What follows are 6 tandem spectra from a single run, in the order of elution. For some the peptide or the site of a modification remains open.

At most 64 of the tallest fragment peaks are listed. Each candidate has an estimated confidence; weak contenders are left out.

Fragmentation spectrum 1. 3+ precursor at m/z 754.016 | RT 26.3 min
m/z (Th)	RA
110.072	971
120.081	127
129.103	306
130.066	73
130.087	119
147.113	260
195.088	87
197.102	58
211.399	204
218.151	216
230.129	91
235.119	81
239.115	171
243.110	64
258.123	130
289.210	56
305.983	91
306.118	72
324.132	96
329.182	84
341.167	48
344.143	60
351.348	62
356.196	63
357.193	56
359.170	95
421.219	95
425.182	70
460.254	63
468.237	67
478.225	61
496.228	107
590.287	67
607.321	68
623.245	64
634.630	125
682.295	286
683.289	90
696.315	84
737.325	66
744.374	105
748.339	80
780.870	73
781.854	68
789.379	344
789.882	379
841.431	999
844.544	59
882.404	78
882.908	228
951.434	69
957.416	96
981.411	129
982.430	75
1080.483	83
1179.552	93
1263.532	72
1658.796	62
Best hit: WATHGEPSDVNSHPHFNQAK selected as M+1
Confidence in the match: 99%
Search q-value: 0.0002
Peak annotations: 110.07 immonium H; 120.08 immonium F; 129.10 y1-18; 130.09 y1-17; 147.11 y1; 195.09 internal HG; 218.15 y2; 230.13 a2; 235.12 internal HP; 239.12 internal TH; 243.11 internal NQ; 258.12 b2; 306.12 internal HGE-18; 324.13 internal HGE; 329.18 y3-17; 341.17 b3-18; 359.17 b3; 421.22 y7(2+); 425.18 internal THGE; 460.25 y4; 468.24 a4; 478.23 b4-18; 496.23 b4; 590.29 y10(2+); 607.32 y5; 682.30 b6; 744.37 y6; 780.87 y14-17(2+); 789.38 y14(2+); 789.88 y14(2+) iso1; 841.43 y7; 882.40 y16(2+); 882.91 y16(2+) iso1; 957.42 b17(2+); 981.41 b9; 1080.48 b10; 1179.55 y10; 1263.53 b12-18

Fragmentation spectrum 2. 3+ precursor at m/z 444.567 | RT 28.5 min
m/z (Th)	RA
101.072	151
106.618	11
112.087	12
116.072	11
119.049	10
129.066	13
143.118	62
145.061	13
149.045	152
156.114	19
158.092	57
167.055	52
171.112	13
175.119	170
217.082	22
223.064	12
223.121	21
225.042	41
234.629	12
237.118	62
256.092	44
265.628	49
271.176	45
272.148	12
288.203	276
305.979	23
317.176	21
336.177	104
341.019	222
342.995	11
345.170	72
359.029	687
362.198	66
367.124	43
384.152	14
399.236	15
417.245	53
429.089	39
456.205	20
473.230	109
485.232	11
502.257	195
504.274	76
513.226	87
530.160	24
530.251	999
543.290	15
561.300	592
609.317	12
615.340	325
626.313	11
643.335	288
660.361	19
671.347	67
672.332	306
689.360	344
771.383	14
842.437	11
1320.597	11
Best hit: (cam)-RMQGLQGSEIR
Confidence in the match: 75%
Alternative assignments: something else (confidence 25%)
Peak annotations: 101.07 immonium Q; 112.09 immonium R-17; 143.12 internal GL-28; 145.06 internal GS; 158.09 y1-17; 171.11 internal GL; 175.12 y1; 217.08 internal SE; 237.12 b3(2+); 265.63 b4(2+); 271.18 y2-17; 272.15 y5-18(2+); 288.20 y2; 317.18 a2; 336.18 y6-18(2+); 345.17 b2; 399.24 y3-18; 417.25 y3; 456.21 b3-17; 473.23 b3; 502.26 a4; 504.27 y4; 513.23 b4-17; 530.25 b4; 543.29 y5-18; 561.30 y5; 615.34 a5; 626.31 b5-17; 643.34 b5; 671.35 y6-18; 672.33 y6-17; 689.36 y6; 842.44 y8-17

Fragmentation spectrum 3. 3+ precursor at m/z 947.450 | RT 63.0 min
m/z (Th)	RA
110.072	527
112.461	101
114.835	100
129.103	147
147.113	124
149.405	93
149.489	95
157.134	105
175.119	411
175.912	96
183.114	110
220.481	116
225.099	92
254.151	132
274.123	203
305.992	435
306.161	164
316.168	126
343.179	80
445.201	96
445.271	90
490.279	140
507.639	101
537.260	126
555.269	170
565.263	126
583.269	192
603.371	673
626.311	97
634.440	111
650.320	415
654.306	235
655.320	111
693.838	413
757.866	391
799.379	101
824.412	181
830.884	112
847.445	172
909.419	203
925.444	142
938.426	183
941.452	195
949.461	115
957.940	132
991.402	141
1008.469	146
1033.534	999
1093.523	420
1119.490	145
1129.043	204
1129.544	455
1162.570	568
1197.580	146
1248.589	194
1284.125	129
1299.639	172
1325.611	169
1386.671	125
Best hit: IC(cam)ATHAGLTVGEDGASHESVEDIAIMR selected as M+1
Confidence in the match: 99%
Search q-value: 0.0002
Peak annotations: 110.07 immonium H; 175.12 y1; 225.10 internal SH; 274.12 b2; 306.16 y2; 316.17 internal AIM; 490.28 y4; 555.27 a5; 565.26 b5-18; 583.27 b5; 603.37 y5; 626.31 a6; 650.32 y11(2+); 654.31 b6; 693.84 y12(2+); 757.87 y14(2+); 824.41 b8; 847.45 y7; 909.42 y26(3+); 925.44 b9; 938.43 b19-18(2+); 941.45 p-17(3+); 957.94 y18(2+); 1008.47 y19(2+); 1033.53 y9; 1093.52 y21(2+); 1129.04 y22(2+); 1129.54 y22(2+) iso1; 1162.57 y10; 1197.58 y23(2+); 1299.64 y11; 1325.61 b13; 1386.67 y12

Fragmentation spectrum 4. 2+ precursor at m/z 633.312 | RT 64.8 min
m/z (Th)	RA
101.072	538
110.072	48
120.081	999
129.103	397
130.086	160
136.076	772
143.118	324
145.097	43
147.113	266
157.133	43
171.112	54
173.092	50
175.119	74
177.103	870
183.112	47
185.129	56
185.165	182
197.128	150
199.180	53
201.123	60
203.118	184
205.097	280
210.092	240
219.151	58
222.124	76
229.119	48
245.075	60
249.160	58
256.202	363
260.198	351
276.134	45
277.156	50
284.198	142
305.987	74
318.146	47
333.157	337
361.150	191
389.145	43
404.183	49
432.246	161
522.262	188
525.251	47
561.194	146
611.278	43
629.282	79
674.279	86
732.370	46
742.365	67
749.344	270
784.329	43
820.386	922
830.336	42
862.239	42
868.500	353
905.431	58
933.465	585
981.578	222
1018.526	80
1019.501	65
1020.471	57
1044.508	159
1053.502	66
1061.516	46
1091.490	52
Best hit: GFQIAN(-nh3)GYGDLK
Confidence in the match: 70%
Alternative assignments: something else (confidence 30%)
Peak annotations: 101.07 immonium Q; 120.08 immonium F; 129.10 y1-18; 130.09 y1-17; 136.08 immonium Y; 147.11 y1; 157.13 internal IA-28; 177.10 a2; 185.13 internal IA; 201.12 internal DL-28; 205.10 b2; 229.12 internal DL; 260.20 y2; 276.13 internal FQ; 333.16 b3; 389.15 internal AN(-nh3)GY; 432.25 y4; 522.26 y10-18(2+); 749.34 y7; 820.39 y8; 933.47 y9; 1044.51 y10-17

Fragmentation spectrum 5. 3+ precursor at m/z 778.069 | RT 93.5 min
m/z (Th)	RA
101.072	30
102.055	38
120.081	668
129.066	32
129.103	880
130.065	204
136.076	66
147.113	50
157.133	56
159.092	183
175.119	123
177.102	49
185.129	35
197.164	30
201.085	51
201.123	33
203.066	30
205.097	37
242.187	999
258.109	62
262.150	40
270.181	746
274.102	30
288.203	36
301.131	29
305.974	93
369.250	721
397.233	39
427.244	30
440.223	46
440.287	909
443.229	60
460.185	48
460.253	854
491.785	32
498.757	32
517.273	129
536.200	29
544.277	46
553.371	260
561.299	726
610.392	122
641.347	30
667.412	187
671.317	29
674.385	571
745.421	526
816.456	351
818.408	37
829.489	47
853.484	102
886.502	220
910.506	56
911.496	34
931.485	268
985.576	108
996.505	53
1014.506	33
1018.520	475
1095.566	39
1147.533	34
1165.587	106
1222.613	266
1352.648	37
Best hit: (cam)-VIVAIGGWGAEGFSDAALTPTSR
Confidence in the match: 75%
Alternative assignments: something else (confidence 25%)
Peak annotations: 101.07 internal GA-28; 102.06 immonium E; 120.08 immonium F; 129.07 internal GA; 129.10 a1; 157.13 internal AI-28; 159.09 immonium W; 175.12 y1; 177.10 internal GF-28; 185.13 internal AI; 201.09 internal AE; 203.07 internal SD; 205.10 internal GF; 242.19 a2; 258.11 internal GAE; 262.15 y2; 270.18 b2; 274.10 internal SDA; 301.13 internal GGW; 369.25 b3; 440.29 b4; 443.23 y4-17; 460.25 y4; 544.28 y5-17; 553.37 b5; 561.30 y5; 610.39 b6; 667.41 b7; 674.39 y6; 745.42 y7; 816.46 y8; 853.48 b8; 910.51 b9; 931.49 y9; 1018.52 y10; 1165.59 y11; 1222.61 y12

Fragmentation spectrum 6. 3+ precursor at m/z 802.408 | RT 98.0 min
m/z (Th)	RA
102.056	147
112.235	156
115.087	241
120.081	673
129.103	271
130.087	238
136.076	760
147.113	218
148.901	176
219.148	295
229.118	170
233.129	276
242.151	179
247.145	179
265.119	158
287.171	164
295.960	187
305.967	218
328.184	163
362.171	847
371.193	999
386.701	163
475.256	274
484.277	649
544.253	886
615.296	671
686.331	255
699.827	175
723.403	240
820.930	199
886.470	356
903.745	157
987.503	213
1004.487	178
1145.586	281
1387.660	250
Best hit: VFDIIM(ox)YTPYGTTYNSYVLK selected as M+1
Confidence in the match: 90%
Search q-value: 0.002
Peak annotations: 120.08 immonium F; 129.10 y1-18; 130.09 y1-17; 136.08 immonium Y; 147.11 y1; 219.15 a2; 247.15 b2; 362.17 b3; 475.26 b4; 723.40 y6; 886.47 y7; 1145.59 y10

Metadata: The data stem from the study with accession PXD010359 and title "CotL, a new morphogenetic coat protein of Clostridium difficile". Sample source (organism): Clostridioides difficile 630. The sample: strain: 630; material: spores; extract: total spore proteins, urea 8 M. Protease: trypsin. Acquired on Q Exactive HF with HCD.